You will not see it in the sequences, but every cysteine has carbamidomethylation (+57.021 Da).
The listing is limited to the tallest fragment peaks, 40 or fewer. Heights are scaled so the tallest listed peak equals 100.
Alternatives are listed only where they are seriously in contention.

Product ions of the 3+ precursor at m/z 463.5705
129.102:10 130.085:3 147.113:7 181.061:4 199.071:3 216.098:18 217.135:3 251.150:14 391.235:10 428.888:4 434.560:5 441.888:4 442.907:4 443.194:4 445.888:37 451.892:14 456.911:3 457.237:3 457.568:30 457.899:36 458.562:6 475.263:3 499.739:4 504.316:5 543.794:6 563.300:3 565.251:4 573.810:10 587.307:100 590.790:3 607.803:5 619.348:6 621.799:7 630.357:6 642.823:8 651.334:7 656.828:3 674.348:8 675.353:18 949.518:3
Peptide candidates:
1. SQSHMAKDIPFK: 0.99
Mods: none | Formula: C61H97N17O18S | Precursor error: -1.5 ppm | Intensity explained: 64% | Cleavages seen: 8 of 11 | Neutral mass: 1387.690 Da
Fragment ions: {"y10^2": 587.31, "precursor-NH3^3": 457.90, "precursor-H2O^3": 457.57, "b2": 216.10, "y3": 391.24, "y1-H2O": 129.10, "y11-NH3^2": 642.82, "b11^2": 621.80, "y1": 147.11, "y11^2": 651.33, "y9^2": 543.79, "y5": 619.35, "y4": 504.32, "y11^3": 434.56, "b8^2": 443.19, "b9^2": 499.74, "y1-NH3": 130.09, "y8": 949.52, "y8^2": 475.26, "b2-NH3": 199.07}

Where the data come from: MS2 fragmentation method: HCD. Origin: chemical peptide synthesis.